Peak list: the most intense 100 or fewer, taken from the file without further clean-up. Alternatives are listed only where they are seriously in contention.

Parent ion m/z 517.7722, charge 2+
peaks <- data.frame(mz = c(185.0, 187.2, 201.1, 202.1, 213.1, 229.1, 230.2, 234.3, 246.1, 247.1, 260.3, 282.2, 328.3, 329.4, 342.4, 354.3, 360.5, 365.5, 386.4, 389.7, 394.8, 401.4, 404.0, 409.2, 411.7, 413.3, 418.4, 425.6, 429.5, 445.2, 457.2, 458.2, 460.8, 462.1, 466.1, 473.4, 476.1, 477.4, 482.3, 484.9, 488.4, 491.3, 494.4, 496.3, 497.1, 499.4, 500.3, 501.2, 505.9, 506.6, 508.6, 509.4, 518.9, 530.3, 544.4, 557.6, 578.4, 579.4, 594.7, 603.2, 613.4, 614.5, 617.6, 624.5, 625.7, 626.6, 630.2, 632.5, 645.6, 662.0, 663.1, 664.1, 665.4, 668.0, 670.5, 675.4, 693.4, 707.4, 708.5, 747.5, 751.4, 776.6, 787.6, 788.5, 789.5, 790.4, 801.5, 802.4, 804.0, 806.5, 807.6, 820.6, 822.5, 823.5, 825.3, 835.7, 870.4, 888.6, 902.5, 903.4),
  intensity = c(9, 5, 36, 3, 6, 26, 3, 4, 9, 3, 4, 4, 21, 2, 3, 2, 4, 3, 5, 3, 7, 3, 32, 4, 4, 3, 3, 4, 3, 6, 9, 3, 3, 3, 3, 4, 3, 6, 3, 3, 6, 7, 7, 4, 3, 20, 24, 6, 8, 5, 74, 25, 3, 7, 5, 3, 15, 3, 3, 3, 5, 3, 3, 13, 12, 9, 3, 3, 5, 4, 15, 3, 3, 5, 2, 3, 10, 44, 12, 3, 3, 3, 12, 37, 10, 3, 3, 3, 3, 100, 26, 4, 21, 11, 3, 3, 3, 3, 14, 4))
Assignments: 806.5 [y8], 508.6 [precursor-18^2], 707.4 [y7], 201.1 [a2], 404.0 [y8^2], 229.1 [b2], 807.6 [y8 isotope], 328.3 [b3], 578.4 [y6], 902.5 [y9-17], 708.5 [y7 isotope], 246.1 [y5^2], 457.2 [b4], 491.3 [y5], 544.4 [b5], 613.4 [b6-18], 234.3 [y2], 903.4 [y9-17 isotope], 801.5 [b8], 458.2 [b4 isotope], 579.4 [y6 isotope], 888.6 [b9]
Peptide candidates:
1) DIVESSGLSK (prob. 99%)
Modified residues: none
Precursor error: +0.7 ppm
Backbone bonds with an ion: 6 of 9
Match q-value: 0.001
Precursor neutral mass: 1033.530 Da

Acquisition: Species listed for the study: Bathymodiolus thermophilus and Bathymodiolus azoricus. Sample details: material: gill tissue. Digestion protease: trypsin. Fragment tolerance: 0.5 m/z.